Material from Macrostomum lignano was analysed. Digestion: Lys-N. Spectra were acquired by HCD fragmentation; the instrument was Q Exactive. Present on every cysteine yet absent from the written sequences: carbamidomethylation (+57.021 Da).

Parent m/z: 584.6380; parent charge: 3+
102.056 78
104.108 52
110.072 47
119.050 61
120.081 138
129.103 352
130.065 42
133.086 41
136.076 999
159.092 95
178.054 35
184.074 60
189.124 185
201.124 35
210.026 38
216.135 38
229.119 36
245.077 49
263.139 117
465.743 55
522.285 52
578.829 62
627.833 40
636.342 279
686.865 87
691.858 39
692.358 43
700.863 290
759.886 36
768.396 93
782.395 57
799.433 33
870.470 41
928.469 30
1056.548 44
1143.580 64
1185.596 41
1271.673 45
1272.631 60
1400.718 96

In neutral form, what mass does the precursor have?
Computed: 1750.892 Da. Method: (m/z − 1.00728) × 3.

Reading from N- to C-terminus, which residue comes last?
Residue: glycine (G).

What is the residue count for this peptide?
Residue count: 15.

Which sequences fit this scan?
- KSWASVRDILDEYIG, 99%

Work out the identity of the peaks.
E immonium = 102.056, Y immonium = 136.076, W immonium = 159.092, y2 = 189.124, int. DI-CO = 201.124, b2 = 216.135, int. DI = 229.119, int. DE = 245.077, b8 2+ = 465.743, b9 2+ = 522.285, b10 2+ = 578.829, b11-NH3 2+ = 627.833, b11 2+ = 636.342, b12-H2O 2+ = 691.858, b12-H2O 2+ isotope = 692.358, b12 2+ = 700.863, y13-H2O 2+ = 759.886, b13 2+ = 782.395, b11 = 1271.673, b12 = 1400.718

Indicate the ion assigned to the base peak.
The m/z 136.076 peak is Y immonium, meaning the immonium ion of tyrosine.